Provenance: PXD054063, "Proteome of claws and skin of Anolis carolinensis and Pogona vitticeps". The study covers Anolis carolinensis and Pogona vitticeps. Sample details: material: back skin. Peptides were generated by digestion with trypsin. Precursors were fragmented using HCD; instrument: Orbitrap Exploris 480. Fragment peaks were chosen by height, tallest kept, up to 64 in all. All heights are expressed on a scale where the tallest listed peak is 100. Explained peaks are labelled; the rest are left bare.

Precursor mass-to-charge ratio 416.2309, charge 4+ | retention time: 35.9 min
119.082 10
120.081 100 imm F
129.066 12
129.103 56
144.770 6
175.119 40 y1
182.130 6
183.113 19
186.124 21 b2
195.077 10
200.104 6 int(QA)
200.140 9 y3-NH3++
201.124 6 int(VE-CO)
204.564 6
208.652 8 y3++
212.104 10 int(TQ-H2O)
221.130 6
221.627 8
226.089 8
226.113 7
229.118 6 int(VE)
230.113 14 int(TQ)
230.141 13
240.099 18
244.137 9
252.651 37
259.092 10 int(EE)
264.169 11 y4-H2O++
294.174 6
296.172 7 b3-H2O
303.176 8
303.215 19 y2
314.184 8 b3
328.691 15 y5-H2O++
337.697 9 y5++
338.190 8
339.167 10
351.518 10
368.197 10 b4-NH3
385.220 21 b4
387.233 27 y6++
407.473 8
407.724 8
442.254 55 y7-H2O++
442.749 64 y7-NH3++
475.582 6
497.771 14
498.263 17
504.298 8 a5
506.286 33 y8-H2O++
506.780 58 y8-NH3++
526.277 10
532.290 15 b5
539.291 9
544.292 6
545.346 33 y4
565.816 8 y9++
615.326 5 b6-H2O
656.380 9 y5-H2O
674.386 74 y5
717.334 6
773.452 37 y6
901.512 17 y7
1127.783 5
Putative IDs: {"GKQAFTQQVEELKR": "very strong, 99%"}
Elemental formula: C72H120N22O23 | Error: +2.9 ppm | Intensity explained: 68% | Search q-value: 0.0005 | Neutral mass: 1660.894 Da